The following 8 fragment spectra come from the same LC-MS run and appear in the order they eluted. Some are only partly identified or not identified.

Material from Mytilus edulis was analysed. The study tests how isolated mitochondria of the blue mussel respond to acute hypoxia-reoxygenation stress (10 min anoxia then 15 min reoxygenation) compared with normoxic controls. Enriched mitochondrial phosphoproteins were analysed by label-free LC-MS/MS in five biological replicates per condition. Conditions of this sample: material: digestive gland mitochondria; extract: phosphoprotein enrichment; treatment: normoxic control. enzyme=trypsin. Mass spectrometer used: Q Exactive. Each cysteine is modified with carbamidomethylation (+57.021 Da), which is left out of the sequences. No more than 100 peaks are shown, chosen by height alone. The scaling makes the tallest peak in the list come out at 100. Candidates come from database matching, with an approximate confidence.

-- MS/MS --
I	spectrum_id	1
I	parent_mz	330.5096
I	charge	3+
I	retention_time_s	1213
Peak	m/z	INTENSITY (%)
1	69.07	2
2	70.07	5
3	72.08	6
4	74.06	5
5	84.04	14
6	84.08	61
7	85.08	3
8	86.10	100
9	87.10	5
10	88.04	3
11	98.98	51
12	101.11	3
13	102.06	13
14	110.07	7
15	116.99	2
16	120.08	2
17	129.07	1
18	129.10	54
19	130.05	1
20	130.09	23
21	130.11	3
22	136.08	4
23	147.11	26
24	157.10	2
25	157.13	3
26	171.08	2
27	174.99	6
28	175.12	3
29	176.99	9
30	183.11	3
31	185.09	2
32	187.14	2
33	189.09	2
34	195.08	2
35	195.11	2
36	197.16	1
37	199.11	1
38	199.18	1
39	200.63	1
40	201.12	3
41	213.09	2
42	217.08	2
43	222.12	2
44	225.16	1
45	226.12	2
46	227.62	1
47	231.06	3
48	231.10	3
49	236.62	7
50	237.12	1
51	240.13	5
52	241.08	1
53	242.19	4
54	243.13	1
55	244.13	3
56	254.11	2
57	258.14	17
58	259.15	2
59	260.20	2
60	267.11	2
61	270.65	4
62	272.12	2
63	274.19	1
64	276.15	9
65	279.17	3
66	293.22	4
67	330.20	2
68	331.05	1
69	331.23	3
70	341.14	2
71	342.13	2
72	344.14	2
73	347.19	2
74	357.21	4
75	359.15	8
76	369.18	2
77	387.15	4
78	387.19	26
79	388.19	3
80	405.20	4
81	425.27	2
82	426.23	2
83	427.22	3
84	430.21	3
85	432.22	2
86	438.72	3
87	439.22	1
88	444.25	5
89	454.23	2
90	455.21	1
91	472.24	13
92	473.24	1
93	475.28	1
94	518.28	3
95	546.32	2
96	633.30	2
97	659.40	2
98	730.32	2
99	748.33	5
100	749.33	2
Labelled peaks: 147.11 y1 +K, 74.06 y1^2, 276.15 y2 +E, 405.20 y3 +E, 518.28 y4 +L, 633.30 y5 +D, 748.33 y6 +D, 438.72 y7^2 +K, 242.19 b2 +LK, 357.21 b3 +D, 472.24 b4 +D, 236.62 b4^2, 129.10 y1-18, 130.09 y1-17, 258.14 y2-18, 387.19 y3-18, 730.32 y6-18, 430.21 y7-17^2, 225.16 b2-17, 454.23 b4-18, 455.21 b4-17, 227.62 b4-18^2, 444.25 a4, 231.06 DD internal, 243.13 LE internal, 244.13 KD internal, 344.14 DDL internal, 359.15 KDD internal, 84.04 immonium E-18, 84.08 immonium K-17, 86.10 immonium L/I, 88.04 immonium D, 101.11 immonium K, 102.06 immonium E, 85.08 immonium K-17 isotope, 87.10 immonium L/I isotope, 130.11 y1-18 isotope, 237.12 b4^2 isotope, 259.15 y2-18 isotope, 388.19 y3-18 isotope, 439.22 y7^2 isotope, 473.24 b4 isotope, 749.33 y6 isotope
Peptide matches:
  LKDDLEEK (prob. 0.98)
Modified residues: none
Error: -0.7 ppm
Explained intensity: 70%

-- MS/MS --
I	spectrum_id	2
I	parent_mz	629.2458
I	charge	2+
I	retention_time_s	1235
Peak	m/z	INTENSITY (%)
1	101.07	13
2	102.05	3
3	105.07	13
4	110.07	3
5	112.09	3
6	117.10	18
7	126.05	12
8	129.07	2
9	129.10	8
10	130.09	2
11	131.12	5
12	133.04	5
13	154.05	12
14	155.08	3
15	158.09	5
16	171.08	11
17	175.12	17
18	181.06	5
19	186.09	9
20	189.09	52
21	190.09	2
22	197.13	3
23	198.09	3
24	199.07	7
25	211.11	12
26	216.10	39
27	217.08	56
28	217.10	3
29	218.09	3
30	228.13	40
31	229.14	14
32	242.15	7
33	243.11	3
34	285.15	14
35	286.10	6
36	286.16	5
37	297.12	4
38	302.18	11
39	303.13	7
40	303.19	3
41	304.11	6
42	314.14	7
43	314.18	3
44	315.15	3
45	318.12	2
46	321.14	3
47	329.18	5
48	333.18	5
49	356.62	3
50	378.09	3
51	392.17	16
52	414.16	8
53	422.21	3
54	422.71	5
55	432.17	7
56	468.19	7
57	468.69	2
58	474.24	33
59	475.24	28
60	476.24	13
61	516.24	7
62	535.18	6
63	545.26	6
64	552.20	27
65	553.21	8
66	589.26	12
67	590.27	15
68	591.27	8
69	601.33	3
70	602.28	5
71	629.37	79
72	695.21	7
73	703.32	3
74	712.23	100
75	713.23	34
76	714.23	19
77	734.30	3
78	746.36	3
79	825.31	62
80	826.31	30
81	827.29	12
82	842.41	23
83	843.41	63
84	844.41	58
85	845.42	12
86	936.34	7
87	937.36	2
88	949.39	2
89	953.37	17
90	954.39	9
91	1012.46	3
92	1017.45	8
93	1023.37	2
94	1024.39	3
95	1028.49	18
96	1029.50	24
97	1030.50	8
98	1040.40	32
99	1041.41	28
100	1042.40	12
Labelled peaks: nothing assigned
Peptide matches: not identified

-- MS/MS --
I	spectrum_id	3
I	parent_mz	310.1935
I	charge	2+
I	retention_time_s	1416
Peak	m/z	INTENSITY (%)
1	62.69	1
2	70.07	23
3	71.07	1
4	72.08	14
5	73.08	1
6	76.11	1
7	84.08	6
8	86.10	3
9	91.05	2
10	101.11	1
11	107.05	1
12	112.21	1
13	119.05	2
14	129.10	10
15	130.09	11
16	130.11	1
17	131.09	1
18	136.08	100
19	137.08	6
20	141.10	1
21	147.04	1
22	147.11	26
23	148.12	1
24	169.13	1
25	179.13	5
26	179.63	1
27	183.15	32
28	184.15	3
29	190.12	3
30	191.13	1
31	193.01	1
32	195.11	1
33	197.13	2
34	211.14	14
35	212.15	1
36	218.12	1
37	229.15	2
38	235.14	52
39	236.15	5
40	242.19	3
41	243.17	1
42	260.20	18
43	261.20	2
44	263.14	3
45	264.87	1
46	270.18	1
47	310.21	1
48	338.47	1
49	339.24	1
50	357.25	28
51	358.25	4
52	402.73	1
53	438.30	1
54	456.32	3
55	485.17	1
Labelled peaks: nothing assigned
Peptide matches: no reliable match

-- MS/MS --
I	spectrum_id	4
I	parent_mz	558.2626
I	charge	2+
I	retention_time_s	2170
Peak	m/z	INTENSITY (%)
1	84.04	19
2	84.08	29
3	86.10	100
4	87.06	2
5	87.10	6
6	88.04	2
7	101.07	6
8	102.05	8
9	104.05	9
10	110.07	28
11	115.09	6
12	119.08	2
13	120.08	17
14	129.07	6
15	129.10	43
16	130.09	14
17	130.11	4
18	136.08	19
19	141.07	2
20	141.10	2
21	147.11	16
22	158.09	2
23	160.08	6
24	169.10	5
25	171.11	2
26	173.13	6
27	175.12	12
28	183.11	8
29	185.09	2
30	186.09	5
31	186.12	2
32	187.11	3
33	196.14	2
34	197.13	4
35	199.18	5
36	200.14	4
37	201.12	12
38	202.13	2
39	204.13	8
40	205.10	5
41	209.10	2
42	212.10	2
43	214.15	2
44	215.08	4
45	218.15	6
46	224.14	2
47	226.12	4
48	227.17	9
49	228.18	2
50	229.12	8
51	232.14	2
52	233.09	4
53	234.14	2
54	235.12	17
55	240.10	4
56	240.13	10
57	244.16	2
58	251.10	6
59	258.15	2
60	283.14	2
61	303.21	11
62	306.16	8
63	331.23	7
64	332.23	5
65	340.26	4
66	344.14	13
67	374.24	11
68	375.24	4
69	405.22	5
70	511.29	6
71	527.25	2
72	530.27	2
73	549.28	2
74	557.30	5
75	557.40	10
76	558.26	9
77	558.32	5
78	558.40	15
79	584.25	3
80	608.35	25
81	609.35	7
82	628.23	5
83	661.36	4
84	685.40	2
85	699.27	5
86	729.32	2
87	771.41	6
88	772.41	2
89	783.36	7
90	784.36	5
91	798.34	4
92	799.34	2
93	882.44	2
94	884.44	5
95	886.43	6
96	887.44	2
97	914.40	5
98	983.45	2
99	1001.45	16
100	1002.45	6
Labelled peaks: nothing assigned
Peptide matches: no confident match
A peptide near this m/z would explain some peaks: IDDYPHAVGK [z=2] - 147.11 y1, 204.13 y2, 229.12 b2, 344.14 b3, 374.24 y4, 511.29 y5, 608.35 y6, 771.41 y7

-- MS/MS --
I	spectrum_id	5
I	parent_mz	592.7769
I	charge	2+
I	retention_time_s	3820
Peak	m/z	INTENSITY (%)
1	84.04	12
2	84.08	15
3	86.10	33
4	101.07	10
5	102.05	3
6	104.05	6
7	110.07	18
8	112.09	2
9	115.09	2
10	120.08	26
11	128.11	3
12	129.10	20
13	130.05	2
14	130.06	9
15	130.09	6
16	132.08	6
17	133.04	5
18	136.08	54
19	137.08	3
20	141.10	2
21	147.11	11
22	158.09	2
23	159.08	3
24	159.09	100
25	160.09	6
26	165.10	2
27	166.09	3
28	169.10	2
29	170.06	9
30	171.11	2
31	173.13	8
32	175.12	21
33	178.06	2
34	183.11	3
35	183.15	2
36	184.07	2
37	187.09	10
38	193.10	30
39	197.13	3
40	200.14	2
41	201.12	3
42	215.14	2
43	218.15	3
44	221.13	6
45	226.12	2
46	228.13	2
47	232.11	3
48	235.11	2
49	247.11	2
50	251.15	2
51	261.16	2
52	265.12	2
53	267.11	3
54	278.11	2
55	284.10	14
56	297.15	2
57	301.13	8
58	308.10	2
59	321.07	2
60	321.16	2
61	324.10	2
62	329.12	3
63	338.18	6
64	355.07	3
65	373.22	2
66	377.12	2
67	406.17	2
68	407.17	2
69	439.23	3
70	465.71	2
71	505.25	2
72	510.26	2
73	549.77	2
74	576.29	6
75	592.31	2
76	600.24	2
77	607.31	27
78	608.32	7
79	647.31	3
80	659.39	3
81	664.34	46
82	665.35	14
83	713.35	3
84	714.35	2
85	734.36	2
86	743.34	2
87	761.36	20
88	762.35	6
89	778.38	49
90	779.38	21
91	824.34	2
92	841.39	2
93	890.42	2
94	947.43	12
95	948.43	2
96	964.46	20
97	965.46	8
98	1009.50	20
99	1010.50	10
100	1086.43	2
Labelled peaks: nothing assigned
Peptide matches: not identified

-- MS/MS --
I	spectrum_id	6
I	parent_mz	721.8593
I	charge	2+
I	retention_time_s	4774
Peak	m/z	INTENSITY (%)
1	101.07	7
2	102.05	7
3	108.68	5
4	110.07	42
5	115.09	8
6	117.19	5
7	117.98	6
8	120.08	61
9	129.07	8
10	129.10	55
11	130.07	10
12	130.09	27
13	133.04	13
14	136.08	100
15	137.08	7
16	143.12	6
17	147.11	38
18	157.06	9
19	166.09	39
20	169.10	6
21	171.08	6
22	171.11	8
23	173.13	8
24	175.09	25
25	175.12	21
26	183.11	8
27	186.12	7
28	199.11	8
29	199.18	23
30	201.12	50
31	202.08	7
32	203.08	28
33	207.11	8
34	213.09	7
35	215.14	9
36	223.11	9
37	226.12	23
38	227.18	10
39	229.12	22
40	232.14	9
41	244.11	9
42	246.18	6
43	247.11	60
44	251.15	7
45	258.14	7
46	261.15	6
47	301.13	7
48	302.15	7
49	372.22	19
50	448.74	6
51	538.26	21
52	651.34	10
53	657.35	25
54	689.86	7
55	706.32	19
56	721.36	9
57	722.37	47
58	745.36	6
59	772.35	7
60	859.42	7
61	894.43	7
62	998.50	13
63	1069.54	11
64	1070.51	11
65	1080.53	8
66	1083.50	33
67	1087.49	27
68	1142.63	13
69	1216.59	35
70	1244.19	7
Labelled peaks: 147.11 y1 +K, 261.15 y2 +N, 538.26 y5 +YGG, 651.34 y6 +I, 1070.51 y10, 203.08 b2 +MA, 302.15 b3 +V, 129.10 y1-18, 130.09 y1-17, 175.09 a2, 120.08 immonium F, 136.08 immonium Y, 137.08 immonium Y isotope
Peptide matches:
  MAVANSFAIYGGNK (prob. 0.75)

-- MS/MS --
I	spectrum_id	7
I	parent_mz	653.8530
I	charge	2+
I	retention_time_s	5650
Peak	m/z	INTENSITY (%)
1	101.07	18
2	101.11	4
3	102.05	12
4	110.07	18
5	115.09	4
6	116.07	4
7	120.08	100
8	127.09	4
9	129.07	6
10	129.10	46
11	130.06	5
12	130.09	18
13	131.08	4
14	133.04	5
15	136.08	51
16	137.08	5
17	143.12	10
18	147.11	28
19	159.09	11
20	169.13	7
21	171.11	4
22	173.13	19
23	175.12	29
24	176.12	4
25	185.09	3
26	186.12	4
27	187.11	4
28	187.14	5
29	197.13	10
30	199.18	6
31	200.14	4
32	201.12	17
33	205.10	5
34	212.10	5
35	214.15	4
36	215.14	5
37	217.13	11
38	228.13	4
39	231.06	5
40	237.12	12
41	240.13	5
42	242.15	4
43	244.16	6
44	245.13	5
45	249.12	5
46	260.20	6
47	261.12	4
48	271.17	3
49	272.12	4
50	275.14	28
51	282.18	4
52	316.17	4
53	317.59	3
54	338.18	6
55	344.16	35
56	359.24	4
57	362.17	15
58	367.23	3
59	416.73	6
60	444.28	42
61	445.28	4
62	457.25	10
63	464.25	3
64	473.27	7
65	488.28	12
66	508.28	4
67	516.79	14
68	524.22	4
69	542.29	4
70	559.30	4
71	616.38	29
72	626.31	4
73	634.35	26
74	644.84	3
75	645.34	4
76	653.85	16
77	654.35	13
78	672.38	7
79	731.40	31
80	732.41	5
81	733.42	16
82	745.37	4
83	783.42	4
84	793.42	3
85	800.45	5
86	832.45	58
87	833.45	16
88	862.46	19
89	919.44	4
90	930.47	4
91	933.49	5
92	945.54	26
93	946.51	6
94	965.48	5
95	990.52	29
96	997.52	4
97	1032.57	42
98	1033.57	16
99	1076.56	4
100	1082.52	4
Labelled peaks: nothing assigned
Peptide matches: unidentified

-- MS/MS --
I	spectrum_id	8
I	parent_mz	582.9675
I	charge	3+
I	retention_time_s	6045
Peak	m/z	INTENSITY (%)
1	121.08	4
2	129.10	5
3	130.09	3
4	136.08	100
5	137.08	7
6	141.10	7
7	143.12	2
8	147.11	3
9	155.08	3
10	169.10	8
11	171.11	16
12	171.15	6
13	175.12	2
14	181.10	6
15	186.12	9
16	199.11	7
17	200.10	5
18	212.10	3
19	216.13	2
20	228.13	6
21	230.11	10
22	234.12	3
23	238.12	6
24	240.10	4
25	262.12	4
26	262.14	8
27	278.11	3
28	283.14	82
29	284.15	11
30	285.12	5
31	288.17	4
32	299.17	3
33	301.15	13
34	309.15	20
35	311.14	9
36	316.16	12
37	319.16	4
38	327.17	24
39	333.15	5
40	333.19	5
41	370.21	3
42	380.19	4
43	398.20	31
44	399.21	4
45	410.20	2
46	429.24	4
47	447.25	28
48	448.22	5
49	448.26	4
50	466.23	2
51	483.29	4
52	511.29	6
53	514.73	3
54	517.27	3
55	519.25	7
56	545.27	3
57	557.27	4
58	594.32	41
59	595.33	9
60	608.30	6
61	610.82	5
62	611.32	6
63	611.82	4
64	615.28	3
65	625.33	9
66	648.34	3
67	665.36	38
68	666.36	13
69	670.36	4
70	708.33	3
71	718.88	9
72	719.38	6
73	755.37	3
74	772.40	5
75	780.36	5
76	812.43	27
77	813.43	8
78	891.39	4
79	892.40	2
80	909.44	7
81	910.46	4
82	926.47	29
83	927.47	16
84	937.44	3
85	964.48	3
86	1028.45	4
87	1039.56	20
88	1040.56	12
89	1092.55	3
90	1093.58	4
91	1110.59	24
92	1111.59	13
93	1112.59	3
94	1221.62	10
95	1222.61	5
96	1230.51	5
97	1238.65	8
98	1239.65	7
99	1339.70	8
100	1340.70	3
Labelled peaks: nothing assigned
Peptide matches: no confident match